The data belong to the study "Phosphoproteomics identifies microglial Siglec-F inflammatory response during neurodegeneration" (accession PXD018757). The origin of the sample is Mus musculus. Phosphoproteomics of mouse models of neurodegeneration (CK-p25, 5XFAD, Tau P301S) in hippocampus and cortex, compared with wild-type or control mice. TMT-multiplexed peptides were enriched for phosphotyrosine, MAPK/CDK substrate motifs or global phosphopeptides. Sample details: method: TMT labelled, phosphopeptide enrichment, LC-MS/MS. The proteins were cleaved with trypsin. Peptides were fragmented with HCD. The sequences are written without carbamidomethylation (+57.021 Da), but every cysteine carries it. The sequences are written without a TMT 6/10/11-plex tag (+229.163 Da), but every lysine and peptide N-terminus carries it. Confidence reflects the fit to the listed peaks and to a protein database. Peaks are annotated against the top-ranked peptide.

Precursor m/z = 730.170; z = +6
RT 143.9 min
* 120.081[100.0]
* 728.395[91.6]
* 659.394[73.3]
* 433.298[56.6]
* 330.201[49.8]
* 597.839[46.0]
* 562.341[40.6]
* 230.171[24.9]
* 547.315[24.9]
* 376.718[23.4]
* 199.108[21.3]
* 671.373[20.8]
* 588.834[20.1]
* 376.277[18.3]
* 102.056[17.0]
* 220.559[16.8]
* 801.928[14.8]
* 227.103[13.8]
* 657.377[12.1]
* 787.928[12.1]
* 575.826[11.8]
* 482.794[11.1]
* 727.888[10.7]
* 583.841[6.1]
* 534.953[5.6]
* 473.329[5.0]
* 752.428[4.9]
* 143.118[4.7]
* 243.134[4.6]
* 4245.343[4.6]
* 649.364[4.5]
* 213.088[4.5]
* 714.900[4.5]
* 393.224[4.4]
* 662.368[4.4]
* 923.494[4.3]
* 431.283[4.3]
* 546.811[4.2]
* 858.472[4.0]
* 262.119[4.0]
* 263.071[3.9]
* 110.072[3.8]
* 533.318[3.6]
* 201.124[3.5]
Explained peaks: 376.28 [y1+ +K], 433.30 [y2+ +G], 562.34 [y3+ +E], 659.39 [y4+ +P], 330.20 [y4++], 752.43 [b5+], 376.72 [b5++], 482.79 [b7++ +VL], 547.32 [b8++ +E], 597.84 [b9++ +T], 671.37 [b10++ +F], 728.40 [b11++ +N], 801.93 [b12++ +F], 858.47 [b13++ +L], 588.83 [b9-H2O++], 662.37 [b10-H2O++], 199.11 [internal PE-CO], 227.10 [internal PE], 243.13 [internal LE], 262.12 [internal FN], 263.07 [internal DM(+15.99)], 102.06 [imm(E)], 120.08 [imm(F)], 230.17 [intact tag]
Putative peptide: RPPGDVLETFNFLENADDS(+79.97)DEEENDM(+15.99)IEGIPEGK
How sure: 0.90
Other contenders: none in contention
Mods: phosphorylation on S19 and oxidation on M26 | Explained intensity: 84% | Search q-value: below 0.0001 | Protein match: Striatin-3 (Strn3, Q9ERG2) | Observed mass: 4374.976 Da